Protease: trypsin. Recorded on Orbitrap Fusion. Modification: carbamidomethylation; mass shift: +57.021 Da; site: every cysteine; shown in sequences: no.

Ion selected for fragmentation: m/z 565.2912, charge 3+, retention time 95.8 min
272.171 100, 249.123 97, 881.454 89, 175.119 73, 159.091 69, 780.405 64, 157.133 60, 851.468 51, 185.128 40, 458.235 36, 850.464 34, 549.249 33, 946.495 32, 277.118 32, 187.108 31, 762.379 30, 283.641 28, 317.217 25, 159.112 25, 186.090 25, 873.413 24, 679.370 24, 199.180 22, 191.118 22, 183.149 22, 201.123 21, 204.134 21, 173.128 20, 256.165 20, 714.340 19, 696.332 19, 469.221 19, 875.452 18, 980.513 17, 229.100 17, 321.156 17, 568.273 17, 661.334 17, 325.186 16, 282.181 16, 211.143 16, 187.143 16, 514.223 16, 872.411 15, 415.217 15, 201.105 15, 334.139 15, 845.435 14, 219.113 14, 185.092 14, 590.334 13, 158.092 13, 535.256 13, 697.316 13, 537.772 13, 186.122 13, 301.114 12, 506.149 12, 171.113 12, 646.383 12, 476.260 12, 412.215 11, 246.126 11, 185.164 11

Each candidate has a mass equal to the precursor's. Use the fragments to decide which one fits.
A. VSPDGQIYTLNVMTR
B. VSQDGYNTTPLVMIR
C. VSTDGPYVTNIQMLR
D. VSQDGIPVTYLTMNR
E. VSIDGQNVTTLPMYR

The answer is VSIDGQNVTTLPMYR, option E.

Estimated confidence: firm, 99%
Interpreted peaks: 158.092 -> y1-NH3, 159.112 -> a2, 175.119 -> y1, 187.108 -> b2, 282.181 -> b3-H2O, 283.641 -> y4^2, 301.114 -> internal-DGQ, 321.156 -> y2-NH3, 415.217 -> b4, 469.221 -> y3, 549.249 -> y4-NH3, 696.332 -> b7-H2O, 697.316 -> b7-NH3, 714.340 -> b7, 780.405 -> y6, 881.454 -> y7, 980.513 -> y8